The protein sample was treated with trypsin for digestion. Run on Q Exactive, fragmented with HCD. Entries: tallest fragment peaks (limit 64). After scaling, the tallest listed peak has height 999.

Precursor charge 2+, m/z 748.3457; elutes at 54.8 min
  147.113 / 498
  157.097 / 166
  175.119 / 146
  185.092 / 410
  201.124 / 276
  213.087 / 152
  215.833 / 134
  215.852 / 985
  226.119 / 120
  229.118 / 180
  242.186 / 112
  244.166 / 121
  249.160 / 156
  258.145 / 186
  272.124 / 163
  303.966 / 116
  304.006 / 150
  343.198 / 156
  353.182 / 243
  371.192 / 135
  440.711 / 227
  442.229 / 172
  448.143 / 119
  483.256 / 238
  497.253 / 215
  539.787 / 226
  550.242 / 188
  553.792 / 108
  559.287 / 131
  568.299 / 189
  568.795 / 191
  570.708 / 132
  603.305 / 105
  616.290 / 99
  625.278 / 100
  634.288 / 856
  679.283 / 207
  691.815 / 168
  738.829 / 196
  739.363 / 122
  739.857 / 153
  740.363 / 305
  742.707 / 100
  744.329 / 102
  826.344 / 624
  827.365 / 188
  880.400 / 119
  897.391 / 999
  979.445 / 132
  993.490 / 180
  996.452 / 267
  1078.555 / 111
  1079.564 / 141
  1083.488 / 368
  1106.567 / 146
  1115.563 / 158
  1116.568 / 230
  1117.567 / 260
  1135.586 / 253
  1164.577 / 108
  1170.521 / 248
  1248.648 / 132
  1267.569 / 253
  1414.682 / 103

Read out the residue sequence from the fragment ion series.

Neutral mass 1494.677 Da (precursor m/z 748.3457, 2+).

The y ions, taken from the C-terminus, build up from water plus a proton (19.018):
y1 175.119: +156.101 = R
y ion 550.242: +375.123 = residues not identified by this step
y ion 679.283: +129.041 = E
y ion 826.344: +147.061 = F
y ion 897.391: +71.047 = A
y ion 996.452: +99.061 = V
y ion 1083.488: +87.036 = S
y ion 1170.521: +87.033 = S
y ion 1267.569: +97.048 = P
Last y -> MH+ (whole peptide): 228.12 = possibly D + L/I, or E + V (order not shown)

So far the sequence reads [228.12 Da]PSSVAFE[375.123 Da]R, with masses in place of the unread parts.

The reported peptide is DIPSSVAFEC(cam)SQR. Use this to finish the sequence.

228.12 Da is DI, whose residues add up to 228.111.
375.123 Da is C(cam)SQ, whose residues add up to 375.121.
Whole peptide: calculated 1494.677 Da, measured 1494.677.

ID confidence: 99%
Fragment ions:
y7	897.391
y11^2	634.288
y6	826.344
y9	1083.488
a2	201.124
y8	996.452
y11	1267.569
y10	1170.521
y5	679.283
y4	550.242
int(SVA)	258.145
b2	229.118
int(PSSVA)	442.229
int(PSS)	272.124
y1	175.119
int(PSSV)	371.192
y8-NH3	979.445
y11-H2O^2	625.278